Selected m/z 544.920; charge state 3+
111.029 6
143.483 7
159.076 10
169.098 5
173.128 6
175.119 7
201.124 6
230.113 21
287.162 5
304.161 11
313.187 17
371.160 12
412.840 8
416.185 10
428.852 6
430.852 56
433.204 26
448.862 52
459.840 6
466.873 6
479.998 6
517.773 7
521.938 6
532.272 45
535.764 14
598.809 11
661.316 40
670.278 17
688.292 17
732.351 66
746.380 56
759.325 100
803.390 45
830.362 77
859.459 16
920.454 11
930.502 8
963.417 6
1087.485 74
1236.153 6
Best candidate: (+57.02)-REEESAAAAEVEER (confidence 0.30) or REEE(+57.02)SAAAAEVEER (confidence 0.15) or RE(+57.02)EESAAAAEVEER (confidence 0.15) or REE(+57.02)ESAAAAEVEER (confidence 0.15)
Ions assigned under the best match: 759.325 is b6, 830.362 is b7, 732.351 is y6, 532.272 is y4, 803.390 is y7, 661.316 is y5, 433.204 is y3, 230.113 is int SAA, 688.292 is b5, 670.278 is b5-H2O, 371.160 is b6-H2O(2+), 304.161 is y2, 159.076 is int SA, 175.119 is y1

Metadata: The digesting enzyme was trypsin. The mass spectrometer used for acquisition was Orbitrap Fusion Lumos. Fragments with a clear isotope pattern were recalculated as singly charged ions.